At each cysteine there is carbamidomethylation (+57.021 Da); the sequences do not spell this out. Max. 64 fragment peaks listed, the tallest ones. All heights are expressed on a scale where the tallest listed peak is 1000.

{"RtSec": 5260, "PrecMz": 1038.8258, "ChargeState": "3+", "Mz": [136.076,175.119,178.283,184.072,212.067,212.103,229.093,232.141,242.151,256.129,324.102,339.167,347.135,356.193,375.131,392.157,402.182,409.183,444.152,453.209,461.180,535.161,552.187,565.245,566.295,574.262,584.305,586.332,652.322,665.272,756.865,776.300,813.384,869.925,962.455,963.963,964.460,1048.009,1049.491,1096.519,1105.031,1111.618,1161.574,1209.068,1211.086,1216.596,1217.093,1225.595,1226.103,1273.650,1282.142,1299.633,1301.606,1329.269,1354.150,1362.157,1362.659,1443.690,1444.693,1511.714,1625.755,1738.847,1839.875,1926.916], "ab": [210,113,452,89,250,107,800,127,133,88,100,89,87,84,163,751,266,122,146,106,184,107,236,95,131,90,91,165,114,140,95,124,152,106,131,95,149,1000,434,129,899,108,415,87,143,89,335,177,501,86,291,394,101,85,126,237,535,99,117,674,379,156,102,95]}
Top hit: NNYCLQINPASTINPDHLSYFCFIGR
Assignment confidence: very high
Other contenders: none close
PTMs: only the fixed ones; Chemical formula: C138H204N38O41S2; Precursor mass error: +2.2 ppm; Intensity explained: 82%; Cleavages seen: 18 of 25; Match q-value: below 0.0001; Organism: Homo sapiens; Precursor neutral mass: 3113.456 Da; Stretches of unproven order: P9-A10, P15-D16, H17-L18, Y20-F21, C22-I24
Assignments: 175.119: y1, 232.141: y2, 652.322: y5, 962.455: y7, 1049.491: y8, 1299.633: y10, 1511.714: y12, 1625.755: y13, 813.384: y13²⁺, 1738.847: y14, 869.925: y14²⁺, 1839.875: y15, 1926.916: y16, 963.963: y16²⁺, 1048.009: y18²⁺, 1105.031: y19²⁺, 1161.574: y20²⁺, 1225.595: y21²⁺, 1282.142: y22²⁺, 1362.157: y23²⁺, 1443.690: y24²⁺, 229.093: b2, 392.157: b3, 552.187: b4, 665.272: b5, 1096.519: y19-NH3²⁺, 1216.596: y21-H2O²⁺, 1217.093: y21-NH3²⁺, 212.067: b2-NH3, 375.131: b3-NH3, 535.161: b4-NH3, 776.300: b6-NH3, 212.103: NP internal, 242.151: LQ internal, 256.129: PAS internal, 324.102: YC internal, 356.193: QIN internal, 402.182: CLQ internal, 453.209: DHLS internal, 565.245: YCLQ internal, 584.305: PASTIN internal, 136.076: imm. Y, 964.460: y16²⁺ iso1, 1226.103: y21²⁺ iso1, 1362.659: y23²⁺ iso1

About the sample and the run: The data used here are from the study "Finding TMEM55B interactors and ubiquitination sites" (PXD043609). The analysed material came from Homo sapiens. Protease for the digest: trypsin. Instrument and fragmentation method: Orbitrap Fusion Lumos, HCD.